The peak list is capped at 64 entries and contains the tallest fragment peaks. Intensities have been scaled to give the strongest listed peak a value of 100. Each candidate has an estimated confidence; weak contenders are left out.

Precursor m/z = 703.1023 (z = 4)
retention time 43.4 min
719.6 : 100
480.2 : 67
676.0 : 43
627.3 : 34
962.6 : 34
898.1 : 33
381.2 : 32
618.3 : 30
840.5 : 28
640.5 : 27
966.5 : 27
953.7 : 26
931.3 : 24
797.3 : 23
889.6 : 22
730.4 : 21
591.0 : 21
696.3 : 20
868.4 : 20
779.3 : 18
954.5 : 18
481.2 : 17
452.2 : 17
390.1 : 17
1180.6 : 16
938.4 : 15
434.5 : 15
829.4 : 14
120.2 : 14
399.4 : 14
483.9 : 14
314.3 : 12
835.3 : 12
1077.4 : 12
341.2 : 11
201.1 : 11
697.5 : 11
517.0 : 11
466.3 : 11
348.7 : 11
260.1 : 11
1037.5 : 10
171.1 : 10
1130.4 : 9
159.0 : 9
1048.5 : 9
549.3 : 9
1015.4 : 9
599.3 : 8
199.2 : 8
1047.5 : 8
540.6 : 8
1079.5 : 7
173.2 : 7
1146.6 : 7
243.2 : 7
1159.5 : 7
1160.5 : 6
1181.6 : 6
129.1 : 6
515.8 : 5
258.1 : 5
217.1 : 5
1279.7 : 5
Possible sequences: {"[Formyl]-HSQVFSTAEDNQSAVTIHVLQGERK": "75%"}
Interpreted peaks: 129.1 y1-18, 217.1 y3^2+, 314.3 b5^2+, 381.2 b3, 452.2 a4, 480.2 b4, 481.2 b4 isotope, 483.9 y8^2+, 540.6 y9^2+, 591.0 y10^2+, 627.3 b5, 640.5 y11^2+, 676.0 y12^2+, 696.3 b6-18, 697.5 b6-18 isotope, 719.6 y13^2+, 730.4 y6, 797.3 b7-18, 829.4 y7, 840.5 y15^2+, 868.4 b8-18, 898.1 y16^2+, 953.7 y17-18^2+, 962.6 y17^2+, 966.5 y8, 1015.4 b9, 1048.5 y19^2+, 1079.5 y9, 1130.4 b10, 1180.6 y10 or b22-18^2+, 1279.7 y11

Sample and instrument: Proteins were digested with trypsin. The mass spectrometer used was Orbitrap Fusion, with HCD as the fragmentation method. Fragment m/z values are accurate only to about 0.5.